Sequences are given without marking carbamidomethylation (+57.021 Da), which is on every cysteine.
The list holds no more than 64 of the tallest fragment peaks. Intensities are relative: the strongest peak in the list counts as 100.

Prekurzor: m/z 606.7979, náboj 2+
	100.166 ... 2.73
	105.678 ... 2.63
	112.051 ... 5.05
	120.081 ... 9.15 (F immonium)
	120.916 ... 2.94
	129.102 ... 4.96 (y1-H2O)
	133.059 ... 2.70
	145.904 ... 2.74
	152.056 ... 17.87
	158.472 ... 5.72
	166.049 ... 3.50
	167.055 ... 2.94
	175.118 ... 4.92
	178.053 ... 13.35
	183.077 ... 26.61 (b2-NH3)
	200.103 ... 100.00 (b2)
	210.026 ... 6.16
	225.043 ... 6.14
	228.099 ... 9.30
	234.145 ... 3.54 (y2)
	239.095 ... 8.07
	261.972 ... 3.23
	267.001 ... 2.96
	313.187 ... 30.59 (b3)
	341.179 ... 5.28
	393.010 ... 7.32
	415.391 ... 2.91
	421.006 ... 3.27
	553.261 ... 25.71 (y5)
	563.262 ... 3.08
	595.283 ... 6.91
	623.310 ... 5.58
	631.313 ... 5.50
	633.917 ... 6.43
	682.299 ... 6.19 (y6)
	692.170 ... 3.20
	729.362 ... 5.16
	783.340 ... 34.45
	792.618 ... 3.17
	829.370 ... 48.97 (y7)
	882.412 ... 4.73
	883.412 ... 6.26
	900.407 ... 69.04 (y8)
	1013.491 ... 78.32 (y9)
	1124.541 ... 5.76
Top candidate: AQLAFEGFDSK
Posterior probability: 99%
PTMs: none | Formula: C55H81N13O18 | Calculated mass: 1211.5823 Da | Error: -0.8 ppm | Cleavages seen: 6 of 10 | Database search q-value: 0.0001 | Observed mass: 1211.581 Da

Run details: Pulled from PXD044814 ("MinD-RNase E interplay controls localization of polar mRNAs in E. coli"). Source species: Escherichia coli. Sample details: strain: chi1488 (minicell-producing); material: minicells (cell poles); extract: anti-GFP pull-down of MS2-GFP-bound RNA, on-bead tryptic digest. The protease used was trypsin. Data acquired on Q Exactive Plus. The software merged each recognised isotope cluster into one peak at charge 1.